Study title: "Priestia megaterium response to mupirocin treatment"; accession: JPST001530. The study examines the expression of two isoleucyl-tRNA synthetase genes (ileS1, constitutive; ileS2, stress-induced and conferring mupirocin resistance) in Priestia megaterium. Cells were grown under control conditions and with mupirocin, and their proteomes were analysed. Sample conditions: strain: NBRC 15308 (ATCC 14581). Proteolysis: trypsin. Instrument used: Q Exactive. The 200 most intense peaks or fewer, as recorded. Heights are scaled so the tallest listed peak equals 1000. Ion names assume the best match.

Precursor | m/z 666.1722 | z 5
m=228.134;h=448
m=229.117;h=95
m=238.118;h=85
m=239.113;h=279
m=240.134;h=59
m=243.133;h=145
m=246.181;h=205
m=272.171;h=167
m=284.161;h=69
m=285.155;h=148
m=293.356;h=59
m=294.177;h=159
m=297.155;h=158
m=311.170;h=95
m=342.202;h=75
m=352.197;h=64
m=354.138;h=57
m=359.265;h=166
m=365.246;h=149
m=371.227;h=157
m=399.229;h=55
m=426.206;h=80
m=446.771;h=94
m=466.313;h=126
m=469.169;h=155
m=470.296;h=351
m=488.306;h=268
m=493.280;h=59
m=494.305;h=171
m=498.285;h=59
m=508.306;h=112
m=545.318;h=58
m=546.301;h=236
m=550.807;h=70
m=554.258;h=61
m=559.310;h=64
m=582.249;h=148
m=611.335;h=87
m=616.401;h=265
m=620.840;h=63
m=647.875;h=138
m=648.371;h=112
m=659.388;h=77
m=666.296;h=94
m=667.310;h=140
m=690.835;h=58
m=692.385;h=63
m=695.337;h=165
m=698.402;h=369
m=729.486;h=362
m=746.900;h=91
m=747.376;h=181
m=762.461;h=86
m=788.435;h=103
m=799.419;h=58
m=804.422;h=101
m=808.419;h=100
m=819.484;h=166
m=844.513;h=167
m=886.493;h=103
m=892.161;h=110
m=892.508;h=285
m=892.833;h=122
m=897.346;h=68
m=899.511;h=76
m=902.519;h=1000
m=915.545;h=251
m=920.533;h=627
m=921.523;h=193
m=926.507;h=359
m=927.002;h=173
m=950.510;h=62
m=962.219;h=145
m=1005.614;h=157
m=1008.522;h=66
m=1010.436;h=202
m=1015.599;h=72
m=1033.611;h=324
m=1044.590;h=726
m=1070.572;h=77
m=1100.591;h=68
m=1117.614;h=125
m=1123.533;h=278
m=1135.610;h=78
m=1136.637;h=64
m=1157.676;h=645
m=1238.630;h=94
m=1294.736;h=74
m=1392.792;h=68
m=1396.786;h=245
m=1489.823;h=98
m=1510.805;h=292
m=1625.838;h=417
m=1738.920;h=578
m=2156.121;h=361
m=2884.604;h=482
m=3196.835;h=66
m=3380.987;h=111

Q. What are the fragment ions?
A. y2 +VK at 246.181, y3 +L at 359.265, y4 +E at 488.306, y5 +K at 616.401, y6 +I at 729.486, y6++ at 365.246, y7 +D at 844.513, y8 +A at 915.545, y9 +E at 1044.590, y10 +L at 1157.676, y11 +H at 1294.736, y11++ at 647.875, y12++ +T at 698.402, y13 +D at 1510.805, y14 +D at 1625.838, y15 +L at 1738.920, y16++ +L at 926.507, y24+++ at 892.161, y26 +PL at 2884.604, y26+++ at 962.219, b2 +NL at 228.134, b3 +G at 285.155, y4-H2O at 470.296, y13-H2O++ at 746.900, y14-H2O++ at 804.422, LD internal at 229.117, TH internal at 239.113, LE internal at 243.133, PAQ internal at 297.155, LLD internal at 342.202, THL internal at 352.197, DTH internal at 354.138, IKE internal at 371.227, PLVR internal at 466.313, DDTH internal at 469.169, y11++ isotope at 648.371, y16++ isotope at 927.002

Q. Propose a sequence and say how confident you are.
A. {"NLGGTPLVRPAQGTILLDDTHLEADIKELVK": "99%"}